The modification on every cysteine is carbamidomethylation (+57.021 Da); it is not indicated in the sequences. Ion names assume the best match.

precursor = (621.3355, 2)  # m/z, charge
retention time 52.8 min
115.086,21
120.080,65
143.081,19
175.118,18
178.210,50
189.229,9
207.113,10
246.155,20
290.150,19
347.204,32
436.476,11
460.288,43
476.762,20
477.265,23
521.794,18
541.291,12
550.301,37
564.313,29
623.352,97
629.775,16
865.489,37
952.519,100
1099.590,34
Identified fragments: 952.519 -> y7, 623.352 -> y5, 120.080 -> imm(F), 460.288 -> y4, 865.489 -> y6, 550.301 -> y8++, 1099.590 -> y8, 347.204 -> y3, 477.265 -> y7++ 13C, 115.086 -> a2, 246.155 -> y2, 476.762 -> y7++, 290.150 -> b3, 143.081 -> b2, 175.118 -> y1, 541.291 -> y8-H2O++
Candidates, best first:
1. AAFSK[GG]YLTAR, 0.99
PTMs: a diglycine remnant of ubiquitin on K5
Chemical formula: C56H88N16O16
Calculated mass: 1240.6564 Da
Intensity explained: 81%
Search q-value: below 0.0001
Source protein: ATP-binding cassette sub-family D member 3 (ABCD3, P28288)
Protein's organism: Homo sapiens
Neutral mass: 1240.656 Da

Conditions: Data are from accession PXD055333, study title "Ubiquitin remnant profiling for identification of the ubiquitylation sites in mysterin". Sampled organism(s): Homo sapiens. enzyme=trypsin. Mass spectrometer Orbitrap Fusion Lumos, fragmentation HCD.